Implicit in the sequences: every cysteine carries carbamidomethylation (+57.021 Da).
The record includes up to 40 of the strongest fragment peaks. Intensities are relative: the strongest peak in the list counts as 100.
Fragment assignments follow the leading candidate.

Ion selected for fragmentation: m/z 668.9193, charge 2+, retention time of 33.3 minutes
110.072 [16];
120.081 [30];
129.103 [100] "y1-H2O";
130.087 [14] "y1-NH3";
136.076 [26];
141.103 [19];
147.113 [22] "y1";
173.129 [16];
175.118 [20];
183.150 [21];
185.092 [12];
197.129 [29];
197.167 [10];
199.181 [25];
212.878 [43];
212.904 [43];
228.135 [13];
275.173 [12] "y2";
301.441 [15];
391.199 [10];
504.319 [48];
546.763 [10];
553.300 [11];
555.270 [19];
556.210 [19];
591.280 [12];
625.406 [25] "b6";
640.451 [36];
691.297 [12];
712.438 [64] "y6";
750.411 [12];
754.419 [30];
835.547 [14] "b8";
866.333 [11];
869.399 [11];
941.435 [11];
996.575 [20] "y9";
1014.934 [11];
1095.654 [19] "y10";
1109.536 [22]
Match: KLVGNIPLVQQK
Probability: 99%
PTMs: none | Mass error: +0.2 ppm | Source protein: Collagen alpha-6(VI) chain isoform X1 (LOC100535278, A0AC58H351) | Precursor neutral mass: 1335.824 Da | Peptide ends: one end was not made by the enzyme

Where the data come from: Organism(s): Danio rerio. Recorded for this sample: material: gastrointestinal tract. The digestion used trypsin. Run on Q Exactive HF, fragmented with HCD.